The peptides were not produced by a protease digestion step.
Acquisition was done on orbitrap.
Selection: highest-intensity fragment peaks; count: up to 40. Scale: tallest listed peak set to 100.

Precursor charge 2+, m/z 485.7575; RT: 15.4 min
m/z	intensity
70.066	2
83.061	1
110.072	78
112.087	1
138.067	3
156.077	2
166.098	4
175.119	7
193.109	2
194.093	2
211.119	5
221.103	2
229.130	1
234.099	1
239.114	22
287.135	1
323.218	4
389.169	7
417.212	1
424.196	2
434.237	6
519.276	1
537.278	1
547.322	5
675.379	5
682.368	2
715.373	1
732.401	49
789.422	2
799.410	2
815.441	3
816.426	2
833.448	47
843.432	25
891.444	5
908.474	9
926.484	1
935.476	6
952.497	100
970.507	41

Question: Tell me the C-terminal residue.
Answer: R (arginine).

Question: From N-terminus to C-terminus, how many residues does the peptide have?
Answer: 9 residues long.

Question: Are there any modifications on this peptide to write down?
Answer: No, none.

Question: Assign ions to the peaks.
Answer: 175.119 -> y1 +R, 434.237 -> y4 +STA, 547.322 -> y5 +I, 675.379 -> y6 +Q, 732.401 -> y7 +G, 833.448 -> y8 +T, 239.114 -> b2 +HT, 424.196 -> b4 +GQ, 537.278 -> b5 +I, 229.130 -> y2-NH3, 417.212 -> y4-NH3, 715.373 -> y7-NH3, 815.441 -> y8-H2O, 816.426 -> y8-NH3, 221.103 -> b2-H2O, 211.119 -> a2, 970.507 -> p, 287.135 -> int. TGQ, 110.072 -> imm. H, 112.087 -> imm. R-NH3

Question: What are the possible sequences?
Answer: HTGQISTAR (0.99)